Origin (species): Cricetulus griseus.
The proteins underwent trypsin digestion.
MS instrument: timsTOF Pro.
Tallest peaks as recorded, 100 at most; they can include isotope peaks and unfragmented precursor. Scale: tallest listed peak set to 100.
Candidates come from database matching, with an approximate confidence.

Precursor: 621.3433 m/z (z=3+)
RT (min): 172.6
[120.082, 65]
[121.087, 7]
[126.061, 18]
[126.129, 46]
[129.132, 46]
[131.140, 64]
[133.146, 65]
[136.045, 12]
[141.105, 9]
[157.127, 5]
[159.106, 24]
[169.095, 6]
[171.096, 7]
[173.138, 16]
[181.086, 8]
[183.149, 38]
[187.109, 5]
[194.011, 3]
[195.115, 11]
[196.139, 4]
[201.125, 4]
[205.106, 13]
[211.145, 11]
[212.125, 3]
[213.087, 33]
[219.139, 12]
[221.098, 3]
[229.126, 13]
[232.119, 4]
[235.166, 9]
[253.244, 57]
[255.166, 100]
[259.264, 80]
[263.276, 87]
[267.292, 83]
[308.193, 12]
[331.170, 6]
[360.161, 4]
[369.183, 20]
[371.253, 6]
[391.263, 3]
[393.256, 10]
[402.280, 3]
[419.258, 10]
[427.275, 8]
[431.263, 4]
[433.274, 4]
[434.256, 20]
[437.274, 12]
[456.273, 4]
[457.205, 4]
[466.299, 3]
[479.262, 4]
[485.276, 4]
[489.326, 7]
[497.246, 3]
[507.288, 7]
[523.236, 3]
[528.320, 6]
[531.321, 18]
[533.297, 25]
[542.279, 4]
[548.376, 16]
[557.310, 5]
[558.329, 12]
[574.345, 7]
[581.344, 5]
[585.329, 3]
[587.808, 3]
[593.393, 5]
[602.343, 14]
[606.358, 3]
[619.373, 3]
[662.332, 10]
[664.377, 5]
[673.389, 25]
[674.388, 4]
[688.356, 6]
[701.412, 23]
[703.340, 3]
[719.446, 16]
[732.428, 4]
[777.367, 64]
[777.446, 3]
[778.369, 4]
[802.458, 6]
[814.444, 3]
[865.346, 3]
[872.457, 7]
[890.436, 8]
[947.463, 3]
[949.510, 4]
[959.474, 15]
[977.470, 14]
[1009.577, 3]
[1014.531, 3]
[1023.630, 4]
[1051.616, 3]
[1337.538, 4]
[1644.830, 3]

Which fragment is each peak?
133.146 = tag reporter; 120.082 = imm F; 777.367 = b4; 131.140 = tag reporter; 126.129 = tag reporter; 129.132 = tag reporter; 673.389 = y6; 533.297 = b2; 959.474 = b6-H2O; 977.470 = b6; 558.329 = y5-H2O; 308.193 = internal-IPP; 662.332 = b3; 419.258 = b1; 890.436 = b5; 121.087 = imm F M+1; 872.457 = b5-H2O; 674.388 = y6 M+1; 201.125 = y2-H2O; 778.369 = b4 M+1; 391.263 = a1

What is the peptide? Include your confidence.
  [TMTpro]-NNEDISVIPPLFTV: 99%

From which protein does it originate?
Translocon-associated protein subunit delta (I79_013967, G3HSW8), residues 181 to 194; the same sequence is also encoded elsewhere (other genes: 2).

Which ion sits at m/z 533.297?
The signal at m/z 533.297 corresponds to b2, namely the first 2 residues (NN), charge 1+.

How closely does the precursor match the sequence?
Calculated m/z 621.3459 implies an error of -4.1 ppm.

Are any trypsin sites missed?
No, none.